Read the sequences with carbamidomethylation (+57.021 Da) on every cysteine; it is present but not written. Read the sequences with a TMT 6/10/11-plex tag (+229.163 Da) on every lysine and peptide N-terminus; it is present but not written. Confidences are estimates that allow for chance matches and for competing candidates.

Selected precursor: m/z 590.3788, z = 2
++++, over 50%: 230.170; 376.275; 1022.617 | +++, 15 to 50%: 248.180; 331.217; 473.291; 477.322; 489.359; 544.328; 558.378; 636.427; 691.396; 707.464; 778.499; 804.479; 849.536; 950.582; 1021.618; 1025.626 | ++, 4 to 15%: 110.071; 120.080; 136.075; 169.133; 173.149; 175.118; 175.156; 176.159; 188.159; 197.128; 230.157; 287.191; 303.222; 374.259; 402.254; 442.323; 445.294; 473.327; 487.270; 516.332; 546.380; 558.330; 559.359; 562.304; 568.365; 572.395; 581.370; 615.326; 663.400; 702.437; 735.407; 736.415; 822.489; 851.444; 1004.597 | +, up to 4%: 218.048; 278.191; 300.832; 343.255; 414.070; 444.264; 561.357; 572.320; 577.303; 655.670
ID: TAAAFLK (99%)
Modified residues: only the fixed ones | Elemental formula: C50[13C]8H96N10[15N]2O13 | Theoretical neutral mass: 1178.7429 Da | Precursor error: +0.1 ppm | Intensity explained: 53% | Bond coverage: 6 of 6 | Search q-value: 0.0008 | Cleavage: one end was not made by the enzyme
Peak annotations: 120.080 (immonium F), 230.170 (whole tag), 303.222 (a(1)), 331.217 (b(1)), 374.259 (a(2)), 376.275 (y(1)), 402.254 (b(2)), 445.294 (a(3)), 473.291 (b(3)), 489.359 (y(2)), 516.332 (a(4)), 544.328 (b(4)), 581.370 (p-H2O(2+)), 636.427 (y(3)), 663.400 (a(5)), 691.396 (b(5)), 707.464 (y(4)), 778.499 (y(5)), 804.479 (b(6)), 849.536 (y(6))

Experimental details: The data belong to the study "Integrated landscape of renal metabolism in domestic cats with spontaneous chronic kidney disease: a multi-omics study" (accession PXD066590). The material is from Felis catus. Recorded for this sample: material: kidney cortex. Digestion of the proteins employed trypsin. Source instrument: Orbitrap Fusion Lumos.